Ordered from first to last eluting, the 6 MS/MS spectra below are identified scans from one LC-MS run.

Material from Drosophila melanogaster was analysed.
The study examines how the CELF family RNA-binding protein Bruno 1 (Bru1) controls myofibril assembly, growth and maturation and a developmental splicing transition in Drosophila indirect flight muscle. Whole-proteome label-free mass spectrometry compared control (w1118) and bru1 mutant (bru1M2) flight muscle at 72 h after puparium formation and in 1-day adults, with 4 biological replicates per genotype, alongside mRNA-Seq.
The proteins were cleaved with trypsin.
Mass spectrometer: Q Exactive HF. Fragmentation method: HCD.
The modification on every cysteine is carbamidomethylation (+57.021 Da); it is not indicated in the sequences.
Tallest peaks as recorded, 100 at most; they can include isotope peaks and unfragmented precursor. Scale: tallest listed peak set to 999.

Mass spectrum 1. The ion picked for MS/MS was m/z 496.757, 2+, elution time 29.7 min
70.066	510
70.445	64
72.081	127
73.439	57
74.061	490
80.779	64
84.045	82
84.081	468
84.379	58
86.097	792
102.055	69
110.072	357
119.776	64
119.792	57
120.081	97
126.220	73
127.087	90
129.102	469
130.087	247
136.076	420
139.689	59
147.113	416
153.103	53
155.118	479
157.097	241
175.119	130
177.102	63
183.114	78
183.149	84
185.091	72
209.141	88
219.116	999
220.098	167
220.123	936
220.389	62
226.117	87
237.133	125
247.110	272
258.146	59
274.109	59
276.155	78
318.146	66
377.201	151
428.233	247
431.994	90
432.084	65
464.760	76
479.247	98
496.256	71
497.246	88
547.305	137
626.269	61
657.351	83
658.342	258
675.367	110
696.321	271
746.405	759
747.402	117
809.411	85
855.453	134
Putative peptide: M[Oxidation]VAQGLTEK
Posterior probability: 99%
Cleavages seen: 6 of 8
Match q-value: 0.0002
Assigned peaks:
mz,ion
72.08,imm. V
74.06,imm. T
84.05,imm. E-H2O
84.08,imm. K-NH3
86.10,imm. L/I
102.06,imm. E
129.10,y1-H2O
130.09,y1-NH3
147.11,y1
183.11,b2-CH4SO
219.12,a2
237.13,y4-NH3^2
247.11,b2
258.15,y2-H2O
276.16,y2
318.15,b3
377.20,y3
464.76,prec-CH4SO^2
547.31,y5
657.35,y6-H2O
658.34,y6-NH3
675.37,y6
746.41,y7
747.40,y7+i

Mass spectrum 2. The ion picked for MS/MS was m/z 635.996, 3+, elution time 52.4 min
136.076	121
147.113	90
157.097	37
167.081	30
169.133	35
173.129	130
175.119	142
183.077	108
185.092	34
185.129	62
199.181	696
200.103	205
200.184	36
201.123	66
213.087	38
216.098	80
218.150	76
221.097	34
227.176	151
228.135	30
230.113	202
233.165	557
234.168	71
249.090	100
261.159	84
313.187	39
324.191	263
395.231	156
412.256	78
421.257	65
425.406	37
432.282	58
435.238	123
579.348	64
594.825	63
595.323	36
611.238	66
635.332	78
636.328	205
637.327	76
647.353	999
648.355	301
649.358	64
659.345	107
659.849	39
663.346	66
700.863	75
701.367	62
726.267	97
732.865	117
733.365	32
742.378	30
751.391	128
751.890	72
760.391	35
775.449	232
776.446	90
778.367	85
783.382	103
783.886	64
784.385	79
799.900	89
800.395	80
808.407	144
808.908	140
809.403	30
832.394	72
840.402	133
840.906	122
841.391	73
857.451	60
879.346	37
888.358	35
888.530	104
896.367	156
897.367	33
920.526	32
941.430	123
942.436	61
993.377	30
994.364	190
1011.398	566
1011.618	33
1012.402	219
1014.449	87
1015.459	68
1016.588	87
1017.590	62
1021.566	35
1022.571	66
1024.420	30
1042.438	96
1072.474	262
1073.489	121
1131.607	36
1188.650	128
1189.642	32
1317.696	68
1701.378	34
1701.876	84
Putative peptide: LINTM[Oxidation]EGDQLKPEFVR
Posterior probability: 99%
Cleavages seen: 12 of 15
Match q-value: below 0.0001
Assigned peaks:
mz,ion
175.12,y1
199.18,a2
200.18,a2+i
227.18,b2
324.19,b3-NH3
421.26,y3
594.83,y10^2
595.32,y10^2+i
647.35,y5
648.36,y5+i
649.36,y5+2i
659.35,y11^2
659.85,y11^2+i
700.86,y12-CH4SO^2
701.37,y12-CH4SO^2+i
732.87,y12^2
733.37,y12^2+i
751.39,y13-CH4SO^2
751.89,y13-CH4SO^2+i
775.45,y6
776.45,y6+i
783.38,y13^2
783.89,y13^2+i
784.39,y13^2+2i
808.41,y14-CH4SO^2
808.91,y14-CH4SO^2+i
809.40,y14-CH4SO^2+2i
840.40,y14^2
840.91,y14^2+i
888.53,y7
1016.59,y8
1017.59,y8+i
1131.61,y9
1188.65,y10
1317.70,y11

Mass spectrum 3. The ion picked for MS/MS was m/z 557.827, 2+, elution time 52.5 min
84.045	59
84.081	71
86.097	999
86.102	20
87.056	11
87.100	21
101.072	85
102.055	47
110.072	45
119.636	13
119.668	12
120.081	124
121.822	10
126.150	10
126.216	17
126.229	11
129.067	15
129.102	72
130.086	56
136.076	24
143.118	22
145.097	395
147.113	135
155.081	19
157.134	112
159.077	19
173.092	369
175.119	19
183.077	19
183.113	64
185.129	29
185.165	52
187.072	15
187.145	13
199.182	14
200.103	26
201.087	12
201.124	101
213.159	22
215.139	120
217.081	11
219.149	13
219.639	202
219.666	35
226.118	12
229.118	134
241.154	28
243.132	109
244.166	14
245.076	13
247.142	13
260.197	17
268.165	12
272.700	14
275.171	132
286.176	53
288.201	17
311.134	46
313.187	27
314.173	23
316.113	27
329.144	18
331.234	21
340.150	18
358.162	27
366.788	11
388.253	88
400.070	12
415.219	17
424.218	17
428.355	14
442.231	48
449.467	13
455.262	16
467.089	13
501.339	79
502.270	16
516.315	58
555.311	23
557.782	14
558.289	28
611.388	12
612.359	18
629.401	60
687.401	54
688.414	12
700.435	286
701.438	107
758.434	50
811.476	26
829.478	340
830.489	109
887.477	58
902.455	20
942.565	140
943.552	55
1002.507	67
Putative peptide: TAIEAQLLGAK
Posterior probability: 99%
Cleavages seen: 8 of 10
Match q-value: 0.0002
Assigned peaks:
mz,ion
84.05,imm. E-H2O
84.08,imm. K-NH3
86.10,imm. L/I
87.10,imm. L/I+i
101.07,imm. Q
102.06,imm. E
129.07,int(GA)
129.10,y1-H2O
130.09,y1-NH3
145.10,a2
147.11,y1
155.08,b2-H2O
157.13,int(AI-CO)
173.09,b2
183.08,int(EA-H2O)
185.13,int(AI)
200.10,int(AQ)
201.09,int(EA)
201.12,y2-NH3
215.14,int(IE-CO)
243.13,int(IE)
268.17,b3-H2O
275.17,y3
286.18,b3
311.13,int(EAQ-H2O)
313.19,int(AQL)
314.17,int(AIE)
329.14,int(EAQ)
388.25,y4
415.22,b4
442.23,int(IEAQ)
501.34,y5
629.40,y6
700.44,y7
701.44,y7+i
829.48,y8
942.57,y9

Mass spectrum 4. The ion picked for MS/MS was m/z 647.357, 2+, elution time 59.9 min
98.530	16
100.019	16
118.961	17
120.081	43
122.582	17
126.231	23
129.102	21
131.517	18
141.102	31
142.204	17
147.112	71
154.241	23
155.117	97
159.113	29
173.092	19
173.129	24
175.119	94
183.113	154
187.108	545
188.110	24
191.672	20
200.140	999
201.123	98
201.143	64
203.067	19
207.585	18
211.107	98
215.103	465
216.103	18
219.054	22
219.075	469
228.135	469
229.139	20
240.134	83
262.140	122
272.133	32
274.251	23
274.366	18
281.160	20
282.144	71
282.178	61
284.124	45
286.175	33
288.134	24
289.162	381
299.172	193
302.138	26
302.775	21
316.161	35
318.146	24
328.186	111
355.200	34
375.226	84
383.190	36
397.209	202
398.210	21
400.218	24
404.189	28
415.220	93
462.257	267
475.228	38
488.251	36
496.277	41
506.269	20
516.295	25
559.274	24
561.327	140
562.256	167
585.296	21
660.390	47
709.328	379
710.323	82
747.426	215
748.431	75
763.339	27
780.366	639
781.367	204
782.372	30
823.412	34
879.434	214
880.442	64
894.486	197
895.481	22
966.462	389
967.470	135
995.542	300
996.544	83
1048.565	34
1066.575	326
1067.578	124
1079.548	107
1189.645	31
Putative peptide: NLATFSVVSIDK
Posterior probability: 99%
Cleavages seen: 10 of 11
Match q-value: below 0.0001
Assigned peaks:
mz,ion
120.08,imm. F
129.10,y1-H2O
147.11,y1
200.14,a2
201.14,a2+i
211.11,b2-NH3
228.14,b2
229.14,b2+i
262.14,y2
281.16,b3-H2O
282.14,b3-NH3
286.18,int(LAT)
299.17,b3
375.23,y3
383.19,b4-NH3
400.22,b4
462.26,y4
561.33,y5
660.39,y6
747.43,y7
748.43,y7+i
894.49,y8
995.54,y9
996.54,y9+i
1048.57,y10-H2O
1066.58,y10
1067.58,y10+i
Further peaks fit a co-eluting peptide: DVLSVAFSADNR (2+), giving y1 175.12, b2 215.10, y2 289.16, b3 328.19, y3 404.19, b4 415.22, y4 475.23, y5 562.26, y6 709.33, y7 780.37, y8 879.43, y9 966.46, y10 1079.55

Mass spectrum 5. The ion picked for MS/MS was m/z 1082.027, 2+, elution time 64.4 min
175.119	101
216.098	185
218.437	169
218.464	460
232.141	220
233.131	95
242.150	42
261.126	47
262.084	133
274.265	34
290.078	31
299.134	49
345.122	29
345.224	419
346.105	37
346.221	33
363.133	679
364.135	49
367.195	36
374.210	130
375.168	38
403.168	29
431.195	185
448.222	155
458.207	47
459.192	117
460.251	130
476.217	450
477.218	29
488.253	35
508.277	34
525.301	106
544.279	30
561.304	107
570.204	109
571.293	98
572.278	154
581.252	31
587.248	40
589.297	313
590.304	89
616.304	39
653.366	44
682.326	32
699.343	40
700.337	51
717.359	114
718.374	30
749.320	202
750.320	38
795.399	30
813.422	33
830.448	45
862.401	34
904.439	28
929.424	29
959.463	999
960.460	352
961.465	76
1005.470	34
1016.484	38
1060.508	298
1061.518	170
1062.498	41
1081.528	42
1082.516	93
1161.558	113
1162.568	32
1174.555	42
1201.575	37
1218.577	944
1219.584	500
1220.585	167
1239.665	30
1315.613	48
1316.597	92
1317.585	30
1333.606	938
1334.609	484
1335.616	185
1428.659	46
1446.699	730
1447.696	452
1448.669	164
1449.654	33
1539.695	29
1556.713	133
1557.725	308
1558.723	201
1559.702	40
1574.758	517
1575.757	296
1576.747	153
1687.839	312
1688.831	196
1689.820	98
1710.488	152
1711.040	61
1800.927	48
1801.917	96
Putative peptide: TNM[Oxidation]LLQLDGTTPICEDIGR
Posterior probability: 99%
Cleavages seen: 17 of 18
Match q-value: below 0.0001
Assigned peaks:
mz,ion
175.12,y1
216.10,b2
232.14,y2
233.13,int(M[Oxidation]L-CO)
242.15,int(LQ)
261.13,int(M[Oxidation]L)
262.08,int(NM[Oxidation])
290.08,int(CE)
299.13,b3-CH4SO
345.12,b3-H2O
345.22,y3
346.11,b3-NH3
363.13,b3
364.14,b3+i
374.21,int(M[Oxidation]LL)
375.17,int(NM[Oxidation]L)
403.17,int(ICE)
448.22,a4
458.21,b4-H2O
459.19,b4-NH3
460.25,y4
476.22,b4
477.22,b4+i
488.25,int(NM[Oxidation]LL)
525.30,b5-CH4SO
561.30,a5
571.29,b5-H2O
572.28,b5-NH3
589.30,b5
590.30,b5+i
653.37,b6-CH4SO
699.34,b6-H2O
700.34,b6-NH3
717.36,b6
749.32,y6
750.32,y6+i
813.42,b7-NH3
830.45,b7
862.40,y7
959.46,y8
960.46,y8+i
961.47,y8+2i
1060.51,y9
1061.52,y9+i
1161.56,y10
1162.57,y10+i
1218.58,y11
1219.58,y11+i
1220.59,y11+2i
1333.61,y12
1334.61,y12+i
1335.62,y12+2i
1446.70,y13
1447.70,y13+i
1557.73,b14-NH3
1558.72,b14-NH3+i
1574.76,b14
1575.76,b14+i
1576.75,b14+2i
1687.84,y15
1688.83,y15+i
1689.82,y15+2i
1800.93,y16
1801.92,y16+i

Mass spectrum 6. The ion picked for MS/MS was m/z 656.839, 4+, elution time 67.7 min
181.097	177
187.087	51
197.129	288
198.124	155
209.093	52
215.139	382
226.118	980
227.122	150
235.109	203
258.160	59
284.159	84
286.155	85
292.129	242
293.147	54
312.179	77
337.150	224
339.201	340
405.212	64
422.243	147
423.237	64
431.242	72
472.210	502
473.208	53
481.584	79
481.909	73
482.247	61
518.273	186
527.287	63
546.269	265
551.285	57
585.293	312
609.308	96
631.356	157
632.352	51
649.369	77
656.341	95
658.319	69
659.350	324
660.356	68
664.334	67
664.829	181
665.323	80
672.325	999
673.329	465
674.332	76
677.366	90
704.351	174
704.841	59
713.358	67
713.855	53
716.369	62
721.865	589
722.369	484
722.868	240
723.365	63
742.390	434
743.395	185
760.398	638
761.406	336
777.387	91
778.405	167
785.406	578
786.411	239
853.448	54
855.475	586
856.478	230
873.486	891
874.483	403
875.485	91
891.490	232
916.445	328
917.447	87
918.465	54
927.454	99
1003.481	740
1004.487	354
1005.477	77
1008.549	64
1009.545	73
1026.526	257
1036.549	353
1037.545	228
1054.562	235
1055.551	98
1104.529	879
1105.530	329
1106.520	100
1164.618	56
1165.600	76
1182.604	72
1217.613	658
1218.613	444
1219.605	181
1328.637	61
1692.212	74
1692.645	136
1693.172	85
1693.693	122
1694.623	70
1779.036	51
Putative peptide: ELSPHLTIYQPQLTSMLSICHR
Posterior probability: 99%
Cleavages seen: 14 of 21
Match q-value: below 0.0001
Assigned peaks:
mz,ion
198.12,int(QP-CO)
215.14,a2
226.12,int(QP)
227.12,int(QP)+i
292.13,int(YQ)
293.15,y4^2
312.18,y2
339.20,int(PQL)
405.21,int(IYQ)
472.21,y3
481.58,y12^3
546.27,b5-H2O
585.29,y4
609.31,y10^2
649.37,a6
658.32,int(PQLTSM)
659.35,b6-H2O
660.36,b6-H2O+i
664.33,y11-H2O^2
664.83,y11-NH3^2
672.33,y5
673.33,y5+i
674.33,y5+2i
677.37,b6
713.36,y12-NH3^2
713.86,y12-NH3^2+i
721.87,y12^2
722.37,y12^2+i
722.87,y12^2+2i
723.37,y12^2+3i
760.40,b7-H2O
761.41,b7-H2O+i
777.39,y13-NH3^2
778.41,b7
785.41,y6
786.41,y6+i
873.49,b8-H2O
874.48,b8-H2O+i
875.49,b8-H2O+2i
891.49,b8
916.45,y7
917.45,y7+i
1003.48,y8
1004.49,y8+i
1036.55,b9-H2O
1037.55,b9-H2O+i
1054.56,b9
1104.53,y9
1105.53,y9+i
1164.62,b10-H2O
1165.60,b10-NH3
1182.60,b10
1217.61,y10
1218.61,y10+i
1328.64,y11-NH3